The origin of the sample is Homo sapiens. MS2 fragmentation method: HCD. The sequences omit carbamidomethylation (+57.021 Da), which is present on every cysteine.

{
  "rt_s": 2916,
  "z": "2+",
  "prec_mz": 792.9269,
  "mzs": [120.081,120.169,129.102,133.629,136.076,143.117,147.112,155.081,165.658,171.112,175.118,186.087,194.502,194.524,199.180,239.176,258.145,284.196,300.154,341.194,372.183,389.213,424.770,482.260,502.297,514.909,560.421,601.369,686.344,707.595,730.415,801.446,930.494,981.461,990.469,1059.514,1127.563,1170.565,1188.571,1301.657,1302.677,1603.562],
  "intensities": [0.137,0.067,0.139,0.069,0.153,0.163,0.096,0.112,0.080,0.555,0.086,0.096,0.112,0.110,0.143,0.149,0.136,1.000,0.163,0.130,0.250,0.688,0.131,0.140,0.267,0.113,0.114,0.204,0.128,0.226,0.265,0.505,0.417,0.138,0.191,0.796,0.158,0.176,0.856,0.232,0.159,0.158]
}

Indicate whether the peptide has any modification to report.
No.

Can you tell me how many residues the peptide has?
It has 14 residues.

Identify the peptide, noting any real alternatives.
{"VALLEEEAEVINQK": 0.99}

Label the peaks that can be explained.
129.102 is y1-H2O, 143.117 is a2, 147.112 is y1, 171.112 is b2, 258.145 is y2-NH3, 284.196 is b3, 300.154 is internal AEV, 372.183 is y3-NH3, 389.213 is y3, 502.297 is y4, 601.369 is y5, 730.415 is y6, 801.446 is y7, 930.494 is y8, 1170.565 is y10-H2O, 1188.571 is y10, 1301.657 is y11

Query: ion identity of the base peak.
At m/z 284.196: b3, corresponding to the first 3 residues (VAL), charge 1+.

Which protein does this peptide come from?
Bcl-2-like protein 12 (BCL2L12, Q9HB09), residues 130 to 143.

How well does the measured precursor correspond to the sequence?
The deviation from the calculated m/z of 792.9276 is -0.9 ppm.